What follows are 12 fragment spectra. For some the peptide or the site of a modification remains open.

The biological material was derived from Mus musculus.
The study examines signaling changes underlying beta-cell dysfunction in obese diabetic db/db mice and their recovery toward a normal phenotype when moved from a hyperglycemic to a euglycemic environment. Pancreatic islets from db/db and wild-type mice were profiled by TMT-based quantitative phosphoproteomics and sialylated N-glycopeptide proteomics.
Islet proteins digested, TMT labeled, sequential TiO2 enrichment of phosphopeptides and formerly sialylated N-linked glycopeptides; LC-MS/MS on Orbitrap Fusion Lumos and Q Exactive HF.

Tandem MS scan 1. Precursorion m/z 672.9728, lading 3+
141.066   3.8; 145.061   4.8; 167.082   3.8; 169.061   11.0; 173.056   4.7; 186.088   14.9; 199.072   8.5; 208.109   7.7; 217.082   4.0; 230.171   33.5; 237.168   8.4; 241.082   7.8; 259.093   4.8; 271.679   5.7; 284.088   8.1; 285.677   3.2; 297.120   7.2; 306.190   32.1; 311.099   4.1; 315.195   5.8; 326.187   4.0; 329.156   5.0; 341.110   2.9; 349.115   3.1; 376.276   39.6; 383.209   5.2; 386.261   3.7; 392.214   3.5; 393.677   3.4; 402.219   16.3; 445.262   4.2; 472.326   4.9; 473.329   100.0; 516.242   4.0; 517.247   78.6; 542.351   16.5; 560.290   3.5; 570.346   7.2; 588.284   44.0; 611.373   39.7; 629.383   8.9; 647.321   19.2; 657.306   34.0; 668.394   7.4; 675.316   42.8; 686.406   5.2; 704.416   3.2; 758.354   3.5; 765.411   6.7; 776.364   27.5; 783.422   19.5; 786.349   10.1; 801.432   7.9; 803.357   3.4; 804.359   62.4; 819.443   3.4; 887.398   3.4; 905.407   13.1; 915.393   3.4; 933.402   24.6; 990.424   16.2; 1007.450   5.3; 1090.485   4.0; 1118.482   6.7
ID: unknown

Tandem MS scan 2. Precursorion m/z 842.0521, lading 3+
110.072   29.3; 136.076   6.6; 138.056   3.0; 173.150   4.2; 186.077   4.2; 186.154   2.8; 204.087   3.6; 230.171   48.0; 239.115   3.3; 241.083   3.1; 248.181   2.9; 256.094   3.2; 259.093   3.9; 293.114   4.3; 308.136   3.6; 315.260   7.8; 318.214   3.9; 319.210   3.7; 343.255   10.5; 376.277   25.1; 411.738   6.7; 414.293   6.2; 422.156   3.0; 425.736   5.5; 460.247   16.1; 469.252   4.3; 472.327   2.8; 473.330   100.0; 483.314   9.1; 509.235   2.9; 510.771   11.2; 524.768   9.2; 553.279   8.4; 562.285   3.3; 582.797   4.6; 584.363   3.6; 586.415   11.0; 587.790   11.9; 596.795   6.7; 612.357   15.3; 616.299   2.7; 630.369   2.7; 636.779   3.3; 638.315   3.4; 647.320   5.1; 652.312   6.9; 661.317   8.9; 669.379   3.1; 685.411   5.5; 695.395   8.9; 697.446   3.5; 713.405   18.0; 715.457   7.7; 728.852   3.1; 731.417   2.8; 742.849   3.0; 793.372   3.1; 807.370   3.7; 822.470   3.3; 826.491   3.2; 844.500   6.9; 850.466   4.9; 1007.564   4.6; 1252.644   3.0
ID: [+229.1629]-IAS[+79.9663]ETHSEGS[+79.9663]EYEELPK[+229.1629] (0.60) or [+229.1629]-IAS[+79.9663]ETHS[+79.9663]EGSEYEELPK[+229.1629] (0.15) or [+229.1629]-IASET[+79.9663]HSEGS[+79.9663]EYEELPK[+229.1629] (0.10) or [+229.1629]-IASETHS[+79.9663]EGS[+79.9663]EYEELPK[+229.1629] (0.05)
Identified fragments, taking the likeliest candidate: [(110.072, "imm(H)"), (136.076, "imm(Y)"), (230.171, "intact tag"), (239.115, "internal TH"), (241.083, "internal EE-H2O"), (259.093, "internal EE"), (293.114, "internal EY"), (315.260, "a1"), (343.255, "b1"), (376.277, "y1"), (414.293, "b2"), (422.156, "internal EYE"), (425.736, "b6-H3PO4^2"), (469.252, "b7-H3PO4^2"), (473.330, "y2"), (483.314, "b3-H3PO4"), (509.235, "b7-H2O^2"), (562.285, "b9-H3PO4^2"), (586.415, "y3"), (612.357, "b4-H3PO4"), (652.312, "y8^2"), (697.446, "y4-H2O"), (713.405, "b5-H3PO4"), (715.457, "y4"), (793.372, "b5-H2O"), (826.491, "y5-H2O"), (844.500, "y5"), (850.466, "b6-H3PO4"), (1007.564, "y6")]

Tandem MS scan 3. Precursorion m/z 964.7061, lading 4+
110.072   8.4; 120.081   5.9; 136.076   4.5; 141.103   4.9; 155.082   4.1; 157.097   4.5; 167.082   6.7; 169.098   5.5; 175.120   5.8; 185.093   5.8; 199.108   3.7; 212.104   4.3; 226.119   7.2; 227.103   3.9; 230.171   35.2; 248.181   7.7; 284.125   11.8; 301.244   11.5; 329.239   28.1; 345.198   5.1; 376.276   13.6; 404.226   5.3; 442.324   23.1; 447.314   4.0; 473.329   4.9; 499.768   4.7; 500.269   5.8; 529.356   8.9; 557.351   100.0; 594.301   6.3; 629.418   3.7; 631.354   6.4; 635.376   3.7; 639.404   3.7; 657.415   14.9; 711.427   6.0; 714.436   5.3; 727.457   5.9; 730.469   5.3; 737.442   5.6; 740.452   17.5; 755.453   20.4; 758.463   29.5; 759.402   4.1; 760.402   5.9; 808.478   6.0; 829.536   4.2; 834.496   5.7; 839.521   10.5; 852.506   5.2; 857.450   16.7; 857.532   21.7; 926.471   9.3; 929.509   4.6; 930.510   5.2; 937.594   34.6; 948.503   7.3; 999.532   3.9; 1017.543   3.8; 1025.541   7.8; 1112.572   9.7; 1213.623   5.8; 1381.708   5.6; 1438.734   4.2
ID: unknown

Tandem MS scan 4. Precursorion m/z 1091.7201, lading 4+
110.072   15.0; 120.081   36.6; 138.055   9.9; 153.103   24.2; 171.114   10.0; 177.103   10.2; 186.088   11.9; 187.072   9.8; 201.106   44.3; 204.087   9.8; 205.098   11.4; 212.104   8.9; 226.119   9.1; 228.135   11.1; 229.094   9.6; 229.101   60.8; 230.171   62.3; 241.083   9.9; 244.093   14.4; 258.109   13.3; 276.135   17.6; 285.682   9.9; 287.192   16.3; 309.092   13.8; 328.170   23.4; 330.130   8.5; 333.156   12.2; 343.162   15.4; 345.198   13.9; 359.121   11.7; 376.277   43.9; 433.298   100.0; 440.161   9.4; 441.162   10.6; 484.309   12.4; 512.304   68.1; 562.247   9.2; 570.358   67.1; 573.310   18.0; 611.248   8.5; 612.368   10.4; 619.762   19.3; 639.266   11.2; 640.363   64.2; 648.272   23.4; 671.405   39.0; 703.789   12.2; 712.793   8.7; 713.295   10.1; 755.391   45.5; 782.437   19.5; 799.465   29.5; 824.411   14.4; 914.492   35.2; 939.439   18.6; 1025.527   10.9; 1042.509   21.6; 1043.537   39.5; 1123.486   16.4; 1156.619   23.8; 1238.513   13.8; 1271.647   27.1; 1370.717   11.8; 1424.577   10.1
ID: not identified

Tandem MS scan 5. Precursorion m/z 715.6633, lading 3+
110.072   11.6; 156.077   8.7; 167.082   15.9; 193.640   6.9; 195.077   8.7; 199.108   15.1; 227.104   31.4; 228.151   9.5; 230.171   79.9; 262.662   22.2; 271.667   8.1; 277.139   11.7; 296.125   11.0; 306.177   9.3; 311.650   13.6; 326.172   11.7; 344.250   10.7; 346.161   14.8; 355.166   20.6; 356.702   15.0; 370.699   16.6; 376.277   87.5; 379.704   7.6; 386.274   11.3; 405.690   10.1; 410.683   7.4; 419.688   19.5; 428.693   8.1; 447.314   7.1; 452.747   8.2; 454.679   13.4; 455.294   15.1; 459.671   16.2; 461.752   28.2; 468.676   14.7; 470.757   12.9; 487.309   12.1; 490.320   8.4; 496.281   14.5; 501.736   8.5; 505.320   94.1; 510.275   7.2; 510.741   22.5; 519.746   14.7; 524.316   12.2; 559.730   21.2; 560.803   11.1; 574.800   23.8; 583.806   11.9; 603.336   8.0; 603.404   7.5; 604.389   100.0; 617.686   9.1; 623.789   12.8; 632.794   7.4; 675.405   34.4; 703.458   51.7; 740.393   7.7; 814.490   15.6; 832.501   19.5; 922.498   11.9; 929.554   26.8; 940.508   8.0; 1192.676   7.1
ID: [+229.1629]-RS[+79.9663]SS[+79.9663]ELS[+79.9663]PEVVEK[+229.1629] (0.50) or [+229.1629]-RS[+79.9663]S[+79.9663]SELS[+79.9663]PEVVEK[+229.1629] (0.45)
Protein: Serine/arginine repetitive matrix protein 2 (Srrm2, Q8BTI8)
Residues: 1337-1349
Identified fragments, taking the likeliest candidate: [(193.640, "b1^2"), (199.108, "internal PE-CO"), (227.104, "internal PE"), (228.151, "b2-H3PO4^2"), (230.171, "intact tag"), (271.667, "b3-H3PO4^2"), (277.139, "b2^2"), (311.650, "b3-H2O^2"), (326.172, "internal PEV"), (355.166, "b4-H3PO4^2"), (376.277, "y1"), (386.274, "b1"), (419.688, "b5-H3PO4^2"), (455.294, "b2-H3PO4"), (459.671, "b5-H2O^2"), (468.676, "b5^2"), (487.309, "y2-H2O"), (505.320, "y2"), (559.730, "b7-H3PO4^2"), (604.389, "y3"), (703.458, "y4"), (814.490, "y5-H2O"), (832.501, "y5"), (929.554, "y6")]

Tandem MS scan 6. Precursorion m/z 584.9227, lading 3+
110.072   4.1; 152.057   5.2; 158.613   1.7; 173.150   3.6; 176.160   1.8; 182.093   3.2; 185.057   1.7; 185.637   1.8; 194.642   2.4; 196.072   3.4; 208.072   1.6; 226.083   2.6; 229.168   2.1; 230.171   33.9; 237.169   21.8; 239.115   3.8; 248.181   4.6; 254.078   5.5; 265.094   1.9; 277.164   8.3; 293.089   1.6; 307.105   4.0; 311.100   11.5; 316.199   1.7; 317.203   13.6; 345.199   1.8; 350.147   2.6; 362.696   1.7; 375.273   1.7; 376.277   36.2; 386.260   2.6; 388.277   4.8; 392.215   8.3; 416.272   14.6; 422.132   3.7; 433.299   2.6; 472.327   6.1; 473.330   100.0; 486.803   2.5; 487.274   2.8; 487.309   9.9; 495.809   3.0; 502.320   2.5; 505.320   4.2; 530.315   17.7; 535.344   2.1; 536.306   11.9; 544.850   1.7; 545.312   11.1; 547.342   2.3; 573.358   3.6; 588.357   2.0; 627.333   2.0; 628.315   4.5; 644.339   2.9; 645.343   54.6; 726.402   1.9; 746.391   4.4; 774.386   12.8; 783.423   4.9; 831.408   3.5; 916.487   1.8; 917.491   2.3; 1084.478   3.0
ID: [+229.1629]-SVNDEGS[+79.9663]S[+79.9663]DPK[+229.1629] (0.99)
Modifications: a TMT 6/10/11-plex tag on the N-terminus, phosphorylation on S7, phosphorylation on S8 and a TMT 6/10/11-plex tag on K11
Precursor mass error: +2.3 ppm
Protein: Arginine-glutamic acid dipeptide repeats protein (Rere, Q80TZ9)
Residues: 692-702
Identified fragments: [(230.171, "intact tag"), (237.169, "y2^2"), (317.203, "b1"), (376.277, "y1"), (388.277, "a2"), (416.272, "b2"), (473.330, "y2"), (502.320, "a3"), (530.315, "b3"), (588.357, "y3"), (627.333, "b4-H2O"), (628.315, "b4-NH3"), (645.343, "b4"), (746.391, "a5"), (774.386, "b5"), (831.408, "b6")]

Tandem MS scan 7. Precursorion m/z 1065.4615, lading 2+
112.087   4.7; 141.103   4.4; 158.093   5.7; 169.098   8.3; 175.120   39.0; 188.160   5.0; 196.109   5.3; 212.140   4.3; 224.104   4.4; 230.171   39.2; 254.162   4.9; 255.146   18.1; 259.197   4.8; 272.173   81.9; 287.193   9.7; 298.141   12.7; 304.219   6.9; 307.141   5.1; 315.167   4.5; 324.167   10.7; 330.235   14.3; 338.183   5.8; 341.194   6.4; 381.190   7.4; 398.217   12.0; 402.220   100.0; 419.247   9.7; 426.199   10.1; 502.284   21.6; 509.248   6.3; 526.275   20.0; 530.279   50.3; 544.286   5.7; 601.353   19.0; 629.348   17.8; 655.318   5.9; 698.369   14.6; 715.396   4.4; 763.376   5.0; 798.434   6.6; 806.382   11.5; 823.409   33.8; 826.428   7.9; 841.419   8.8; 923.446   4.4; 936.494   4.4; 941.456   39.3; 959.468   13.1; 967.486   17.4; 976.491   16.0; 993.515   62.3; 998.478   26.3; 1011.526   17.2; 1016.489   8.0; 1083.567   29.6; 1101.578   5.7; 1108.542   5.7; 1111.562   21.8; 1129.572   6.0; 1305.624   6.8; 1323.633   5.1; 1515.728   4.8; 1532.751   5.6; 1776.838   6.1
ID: [+229.1629]-GDQVS[+79.9663]QN[+0.9840]GLPAEQGS[+79.9663]PR (0.90)
Modifications: a TMT 6/10/11-plex tag on the N-terminus, phosphorylation on S5, deamidation on N7 and phosphorylation on S15
Precursor mass error: +2.5 ppm
Protein: Spectrin beta chain, non-erythrocytic 1 (Sptbn1, Q62261)
Residues: 2123-2139
Identified fragments: [(112.087, "imm(R-NH3)"), (141.103, "internal PA-CO"), (158.093, "y1-NH3"), (169.098, "internal PA"), (175.120, "y1"), (230.171, "intact tag"), (254.162, "y2-H2O"), (255.146, "y2-NH3"), (259.197, "a1"), (272.173, "y2"), (287.193, "b1"), (298.141, "internal PAE"), (341.194, "y3-H3PO4"), (398.217, "y4-H3PO4"), (402.220, "b2"), (426.199, "internal PAEQ"), (502.284, "a3"), (526.275, "y5-H3PO4"), (530.279, "b3"), (601.353, "a4"), (629.348, "b4"), (655.318, "y6-H3PO4"), (698.369, "b5-H3PO4"), (823.409, "y8-H3PO4"), (826.428, "b6-H3PO4"), (936.494, "y9-H3PO4"), (941.456, "b7-H3PO4"), (993.515, "y10-H3PO4"), (998.478, "b8-H3PO4"), (1108.542, "y11-H3PO4"), (1111.562, "b9-H3PO4")]

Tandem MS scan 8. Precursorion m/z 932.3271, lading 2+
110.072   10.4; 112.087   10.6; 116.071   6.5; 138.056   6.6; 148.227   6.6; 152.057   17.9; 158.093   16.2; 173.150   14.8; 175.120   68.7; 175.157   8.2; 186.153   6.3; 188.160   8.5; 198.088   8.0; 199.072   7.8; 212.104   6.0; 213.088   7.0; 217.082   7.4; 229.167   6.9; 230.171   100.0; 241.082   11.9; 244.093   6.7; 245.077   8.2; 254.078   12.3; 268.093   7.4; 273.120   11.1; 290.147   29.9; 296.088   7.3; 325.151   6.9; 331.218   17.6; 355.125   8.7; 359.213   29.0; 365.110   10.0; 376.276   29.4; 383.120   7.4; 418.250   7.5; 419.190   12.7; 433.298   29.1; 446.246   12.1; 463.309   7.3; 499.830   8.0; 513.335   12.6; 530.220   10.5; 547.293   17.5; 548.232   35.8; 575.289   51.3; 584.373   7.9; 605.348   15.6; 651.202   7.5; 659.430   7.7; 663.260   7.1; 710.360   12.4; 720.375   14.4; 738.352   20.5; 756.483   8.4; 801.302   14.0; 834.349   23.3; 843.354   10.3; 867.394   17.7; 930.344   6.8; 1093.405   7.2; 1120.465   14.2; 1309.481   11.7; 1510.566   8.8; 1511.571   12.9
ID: [+229.1629]-ESEYES[+79.9663]S[+79.9663]DEEDR (0.98)
Modifications: a TMT 6/10/11-plex tag on the N-terminus, phosphorylation on S6 and phosphorylation on S7
Precursor mass error: +3.3 ppm
Protein: RNA-binding region-containing protein 3 (Rnpc3, Q3UZ01)
Residues: 243-254
Identified fragments: [(112.087, "imm(R-NH3)"), (158.093, "y1-NH3"), (175.120, "y1"), (230.171, "intact tag"), (273.120, "y2-NH3"), (290.147, "y2"), (331.218, "a1"), (359.213, "b1"), (418.250, "a2"), (419.190, "y3"), (446.246, "b2"), (530.220, "y4-H2O"), (547.293, "a3"), (548.232, "y4"), (575.289, "b3"), (663.260, "y5"), (710.360, "a4"), (738.352, "b4"), (867.394, "b5")]

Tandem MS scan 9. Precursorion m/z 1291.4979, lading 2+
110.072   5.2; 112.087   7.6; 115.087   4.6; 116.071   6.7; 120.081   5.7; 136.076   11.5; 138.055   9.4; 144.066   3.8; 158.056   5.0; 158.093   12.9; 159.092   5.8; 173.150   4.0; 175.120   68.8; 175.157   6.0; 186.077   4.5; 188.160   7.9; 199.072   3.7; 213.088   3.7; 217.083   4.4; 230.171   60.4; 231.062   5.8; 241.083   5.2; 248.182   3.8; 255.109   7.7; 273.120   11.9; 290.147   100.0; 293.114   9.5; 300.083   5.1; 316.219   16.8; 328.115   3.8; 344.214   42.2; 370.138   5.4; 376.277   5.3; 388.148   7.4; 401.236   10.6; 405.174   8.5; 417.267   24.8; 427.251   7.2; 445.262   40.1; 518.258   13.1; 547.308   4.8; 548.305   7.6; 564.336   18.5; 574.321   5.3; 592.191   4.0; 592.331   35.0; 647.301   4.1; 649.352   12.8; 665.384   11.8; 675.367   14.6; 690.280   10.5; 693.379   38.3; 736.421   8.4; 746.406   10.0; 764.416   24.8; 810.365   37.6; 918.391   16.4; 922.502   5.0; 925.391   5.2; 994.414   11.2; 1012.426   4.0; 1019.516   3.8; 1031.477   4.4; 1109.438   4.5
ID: [+229.1629]-NTFTAWS[+79.9663]EEDS[+79.9663]DYEIDDR (0.99)
Modifications: a TMT 6/10/11-plex tag on the N-terminus, phosphorylation on S7 and phosphorylation on S11
Precursor mass error: +1.5 ppm
Protein: La-related protein 1 (Larp1, Q6ZQ58)
Residues: 598-615
Identified fragments: [(112.087, "imm(R-NH3)"), (120.081, "imm(F)"), (136.076, "imm(Y)"), (158.093, "y1-NH3"), (159.092, "imm(W)"), (175.120, "y1"), (230.171, "intact tag"), (231.062, "internal DD"), (273.120, "y2-NH3"), (290.147, "y2"), (293.114, "internal YE"), (316.219, "a1"), (344.214, "b1"), (388.148, "y3-NH3"), (405.174, "y3"), (417.267, "a2"), (427.251, "b2-H2O"), (445.262, "b2"), (518.258, "y4"), (564.336, "a3"), (574.321, "b3-H2O"), (592.331, "b3"), (647.301, "y5"), (665.384, "a4"), (675.367, "b4-H2O"), (693.379, "b4"), (736.421, "a5"), (746.406, "b5-H2O"), (764.416, "b5"), (810.365, "y6"), (925.391, "y7"), (994.414, "y8-H3PO4"), (1019.516, "b7-H3PO4"), (1109.438, "y9-H3PO4")]

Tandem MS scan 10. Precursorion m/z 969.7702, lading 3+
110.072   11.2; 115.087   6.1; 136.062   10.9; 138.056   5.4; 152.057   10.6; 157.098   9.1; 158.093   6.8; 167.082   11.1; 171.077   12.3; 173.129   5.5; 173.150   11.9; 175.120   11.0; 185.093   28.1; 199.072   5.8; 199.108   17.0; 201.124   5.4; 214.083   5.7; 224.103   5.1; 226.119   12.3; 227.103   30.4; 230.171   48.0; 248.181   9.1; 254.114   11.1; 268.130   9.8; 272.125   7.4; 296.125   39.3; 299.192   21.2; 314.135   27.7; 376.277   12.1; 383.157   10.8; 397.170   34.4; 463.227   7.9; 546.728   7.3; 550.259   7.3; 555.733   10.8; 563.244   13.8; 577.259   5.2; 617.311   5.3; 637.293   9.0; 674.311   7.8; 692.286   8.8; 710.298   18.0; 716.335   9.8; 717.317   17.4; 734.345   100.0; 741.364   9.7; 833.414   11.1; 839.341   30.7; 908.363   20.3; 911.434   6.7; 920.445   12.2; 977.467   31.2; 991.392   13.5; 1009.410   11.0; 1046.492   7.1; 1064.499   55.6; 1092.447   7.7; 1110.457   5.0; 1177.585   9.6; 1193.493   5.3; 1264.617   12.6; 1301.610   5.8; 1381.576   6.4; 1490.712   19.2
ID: [+229.1629]-S[+79.9663]PSEESTTTTSPESISGSVPSSGSSGR (0.99)
Modifications: a TMT 6/10/11-plex tag on the N-terminus and phosphorylation on S1
Precursor mass error: +0.6 ppm
Protein: UV excision repair protein RAD23 homolog A (Rad23a, P54726)
Residues: 123-149
Identified fragments: [(157.098, "internal PS-CO"), (158.093, "y1-NH3"), (167.082, "internal PS-H2O"), (173.129, "internal SI-CO"), (175.120, "y1"), (185.093, "internal PS"), (199.108, "internal PE-CO"), (201.124, "internal SI"), (227.103, "internal PE"), (230.171, "intact tag"), (254.114, "internal PSS-H2O"), (272.125, "internal PSS"), (296.125, "internal PSE-H2O"), (314.135, "internal PSE"), (397.170, "b1"), (463.227, "y5"), (550.259, "y6"), (563.244, "b3-H2O"), (637.293, "y7"), (692.286, "b4-H2O"), (710.298, "b4"), (716.335, "y8-H2O"), (717.317, "y8-NH3"), (734.345, "y8"), (741.364, "b5-H3PO4"), (833.414, "y9"), (839.341, "b5"), (908.363, "b6-H2O"), (920.445, "y10"), (977.467, "y11"), (1009.410, "b7-H2O"), (1046.492, "y12-H2O"), (1064.499, "y12"), (1110.457, "b8-H2O"), (1177.585, "y13"), (1264.617, "y14"), (1490.712, "y16")]

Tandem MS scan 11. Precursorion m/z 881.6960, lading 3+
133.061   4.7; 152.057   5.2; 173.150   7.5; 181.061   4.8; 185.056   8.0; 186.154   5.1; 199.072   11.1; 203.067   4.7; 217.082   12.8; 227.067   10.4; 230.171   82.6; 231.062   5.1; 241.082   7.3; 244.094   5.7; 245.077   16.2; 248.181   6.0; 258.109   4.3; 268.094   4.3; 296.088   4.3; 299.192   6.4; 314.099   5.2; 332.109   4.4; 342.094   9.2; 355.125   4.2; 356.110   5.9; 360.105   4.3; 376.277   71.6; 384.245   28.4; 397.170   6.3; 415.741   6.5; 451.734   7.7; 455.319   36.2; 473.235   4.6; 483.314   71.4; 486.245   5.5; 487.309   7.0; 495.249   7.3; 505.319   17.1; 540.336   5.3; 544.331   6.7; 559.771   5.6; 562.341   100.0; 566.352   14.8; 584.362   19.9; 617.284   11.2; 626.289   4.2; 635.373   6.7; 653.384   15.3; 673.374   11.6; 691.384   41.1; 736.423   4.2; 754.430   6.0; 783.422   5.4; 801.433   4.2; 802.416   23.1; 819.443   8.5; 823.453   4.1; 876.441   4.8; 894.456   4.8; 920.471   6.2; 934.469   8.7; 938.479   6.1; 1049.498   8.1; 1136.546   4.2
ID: [+229.1629]-PGVTS[+79.9663]TS[+79.9663]DSEDEDDQEGEK[+229.1629] (0.35) or [+229.1629]-PGVTS[+79.9663]TSDS[+79.9663]EDEDDQEGEK[+229.1629] (0.20) or [+229.1629]-PGVTST[+79.9663]S[+79.9663]DSEDEDDQEGEK[+229.1629] (0.15) or [+229.1629]-PGVTSTS[+79.9663]DS[+79.9663]EDEDDQEGEK[+229.1629] (0.15)
Protein: PC4 and SFRS1-interacting protein (Psip1, Q99JF8)
Residues: 266-284
Identified fragments, taking the likeliest candidate: [(185.056, "internal DS-H2O"), (199.072, "internal SE-H2O"), (203.067, "internal DS"), (217.082, "internal SE"), (227.067, "internal ED-H2O"), (230.171, "intact tag"), (231.062, "internal DD"), (244.094, "internal DQ"), (245.077, "internal ED"), (258.109, "internal QE"), (314.099, "internal DSE-H2O"), (332.109, "internal DSE"), (342.094, "internal DED-H2O"), (360.105, "internal DED"), (376.277, "y1"), (384.245, "b2"), (455.319, "a3"), (483.314, "b3"), (487.309, "y2-H2O"), (505.319, "y2"), (544.331, "y3-H2O"), (562.341, "y3"), (566.352, "b4-H2O"), (584.362, "b4"), (653.384, "b5-H3PO4"), (673.374, "y4-H2O"), (691.384, "y4"), (754.430, "b6-H3PO4"), (801.433, "y5-H2O"), (802.416, "y5-NH3"), (819.443, "y5"), (934.469, "y6"), (1049.498, "y7")]

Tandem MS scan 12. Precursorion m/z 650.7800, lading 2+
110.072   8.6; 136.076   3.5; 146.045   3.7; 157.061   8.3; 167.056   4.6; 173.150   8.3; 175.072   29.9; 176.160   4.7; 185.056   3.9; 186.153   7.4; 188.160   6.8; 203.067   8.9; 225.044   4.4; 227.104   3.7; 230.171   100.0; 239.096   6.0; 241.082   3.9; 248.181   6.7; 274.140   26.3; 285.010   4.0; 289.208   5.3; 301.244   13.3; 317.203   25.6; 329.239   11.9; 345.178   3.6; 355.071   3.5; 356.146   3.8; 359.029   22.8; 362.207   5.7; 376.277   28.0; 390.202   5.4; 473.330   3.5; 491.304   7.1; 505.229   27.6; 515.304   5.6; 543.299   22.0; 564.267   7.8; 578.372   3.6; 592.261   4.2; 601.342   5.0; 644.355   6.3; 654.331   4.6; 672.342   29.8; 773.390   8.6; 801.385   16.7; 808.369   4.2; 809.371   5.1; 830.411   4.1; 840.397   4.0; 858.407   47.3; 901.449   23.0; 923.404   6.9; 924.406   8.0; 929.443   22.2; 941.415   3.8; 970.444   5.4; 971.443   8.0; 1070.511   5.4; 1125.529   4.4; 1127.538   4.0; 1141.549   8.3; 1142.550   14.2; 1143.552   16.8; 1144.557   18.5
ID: [+229.1629]-SPEEEGAVS[+79.9663]S (0.85) or [+229.1629]-SPEEEGAVSS[+79.9663] (0.15)
Modifications: a TMT 6/10/11-plex tag on the N-terminus and phosphorylation on S9
Precursor mass error: +1.5 ppm
Protein: Serine/arginine-rich splicing factor 2 (Srsf2, Q62093)
Residues: 212-221
Identified fragments, taking the likeliest candidate: [(175.072, "y2-H3PO4"), (230.171, "intact tag"), (274.140, "y3-H3PO4"), (289.208, "a1"), (317.203, "b1"), (345.178, "y4-H3PO4"), (356.146, "internal PEE"), (515.304, "a3"), (543.299, "b3"), (644.355, "a4"), (654.331, "b4-H2O"), (672.342, "b4"), (773.390, "a5"), (801.385, "b5"), (830.411, "a6"), (840.397, "b6-H2O"), (858.407, "b6"), (901.449, "a7"), (929.443, "b7")]